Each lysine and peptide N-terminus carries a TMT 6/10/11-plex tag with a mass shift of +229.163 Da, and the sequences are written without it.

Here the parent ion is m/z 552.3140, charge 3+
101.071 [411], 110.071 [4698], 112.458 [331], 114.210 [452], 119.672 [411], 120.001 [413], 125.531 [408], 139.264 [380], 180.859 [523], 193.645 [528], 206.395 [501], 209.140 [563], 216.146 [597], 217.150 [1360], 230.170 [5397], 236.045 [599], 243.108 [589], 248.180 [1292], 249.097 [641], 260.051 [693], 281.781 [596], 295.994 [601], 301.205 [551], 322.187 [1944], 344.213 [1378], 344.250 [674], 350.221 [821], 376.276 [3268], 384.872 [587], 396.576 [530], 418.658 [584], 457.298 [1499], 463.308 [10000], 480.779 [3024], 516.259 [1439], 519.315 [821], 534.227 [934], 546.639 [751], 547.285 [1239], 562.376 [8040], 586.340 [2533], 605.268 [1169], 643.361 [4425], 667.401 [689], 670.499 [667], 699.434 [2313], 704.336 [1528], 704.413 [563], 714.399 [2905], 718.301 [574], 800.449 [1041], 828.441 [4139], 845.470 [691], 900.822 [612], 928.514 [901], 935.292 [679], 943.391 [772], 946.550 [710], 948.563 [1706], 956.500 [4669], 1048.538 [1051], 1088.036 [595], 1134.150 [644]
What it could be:
#1 NLEGANQHVSK	0.99
Formula: C65[13C]8H121N19[15N]2O22
Calculated monoisotopic mass: 1653.9204 Da
Backbone bonds with an ion: 10 of 10
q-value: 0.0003
Protein: ATP-dependent RNA helicase DDX42 (DDX42, A0A8C0SWV4)
Residues: 616-626
Fragment annotation:
101.071 [411] Q immonium, 110.071 [4698] H immonium, 112.458 [331] none, 114.210 [452] none, 119.672 [411] none, 120.001 [413] none, 125.531 [408] none, 139.264 [380] none, 180.859 [523] none, 193.645 [528] none, 206.395 [501] none, 209.140 [563] none, 216.146 [597] none, 217.150 [1360] none, 230.170 [5397] cleaved tag, 236.045 [599] none, 243.108 [589] NQ internal, 248.180 [1292] none, 249.097 [641] none, 260.051 [693] none, 281.781 [596] none, 295.994 [601] none, 301.205 [551] none, 322.187 [1944] none, 344.213 [1378] b1, 344.250 [674] none, 350.221 [821] y4^2, 376.276 [3268] y1, 384.872 [587] none, 396.576 [530] none, 418.658 [584] none, 457.298 [1499] b2, 463.308 [10000] y2, 480.779 [3024] none, 516.259 [1439] none, 519.315 [821] none, 534.227 [934] none, 546.639 [751] precursor-NH3^3, 547.285 [1239] b8^2, 562.376 [8040] y3, 586.340 [2533] b3, 605.268 [1169] none, 643.361 [4425] b4, 667.401 [689] none, 670.499 [667] none, 699.434 [2313] y4, 704.336 [1528] none, 704.413 [563] none, 714.399 [2905] b5, 718.301 [574] none, 800.449 [1041] a6, 828.441 [4139] b6, 845.470 [691] none, 900.822 [612] none, 928.514 [901] none, 935.292 [679] none, 943.391 [772] none, 946.550 [710] none, 948.563 [1706] none, 956.500 [4669] b7, 1048.538 [1051] none, 1088.036 [595] none, 1134.150 [644] none

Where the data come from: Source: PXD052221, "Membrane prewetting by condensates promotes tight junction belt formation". Sample origin: Canis lupus familiaris. Sample conditions: strain: MDCK-II. The peptides come from proteins digested with trypsin. Note that the instrument was Orbitrap Fusion Lumos.